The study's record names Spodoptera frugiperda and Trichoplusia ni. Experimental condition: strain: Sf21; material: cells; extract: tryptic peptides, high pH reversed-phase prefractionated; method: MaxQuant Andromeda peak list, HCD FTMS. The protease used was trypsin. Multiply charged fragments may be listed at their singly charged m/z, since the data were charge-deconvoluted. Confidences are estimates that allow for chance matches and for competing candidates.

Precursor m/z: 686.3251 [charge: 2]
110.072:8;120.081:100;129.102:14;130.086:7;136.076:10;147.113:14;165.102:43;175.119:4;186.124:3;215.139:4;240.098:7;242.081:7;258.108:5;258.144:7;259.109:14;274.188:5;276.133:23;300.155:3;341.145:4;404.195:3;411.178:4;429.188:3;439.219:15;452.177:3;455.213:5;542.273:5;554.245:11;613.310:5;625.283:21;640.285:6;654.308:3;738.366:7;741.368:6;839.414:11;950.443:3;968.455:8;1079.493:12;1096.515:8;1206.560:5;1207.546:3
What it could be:
  FQQETIADYEK: 0.99
PTMs: none | Elemental formula: C61H90N14O22 | Precursor mass error: +0.2 ppm | Explained intensity: 71% | Bonds covered: 8 of 10 | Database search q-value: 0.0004
Assigned peaks: 120.08 (immonium F), 276.13 (b2+), 625.28 (y5+), 439.22 (y3+), 259.11 (b2-NH3+), 129.10 (y1-H2O+), 147.11 (y1+), 1079.49 (y9-NH3+), 839.41 (y7+), 554.25 (y4+), 136.08 (immonium Y), 968.46 (y8+), 240.10 (int(QE-H2O)), 738.37 (y6+), 130.09 (y1-NH3+), 258.14 (y2-H2O+), 1206.56 (y10-H2O+), 258.11 (int(QE)), 215.14 (int(TI)), 950.44 (y8-H2O+), 404.20 (b3+), 300.16 (int(IAD))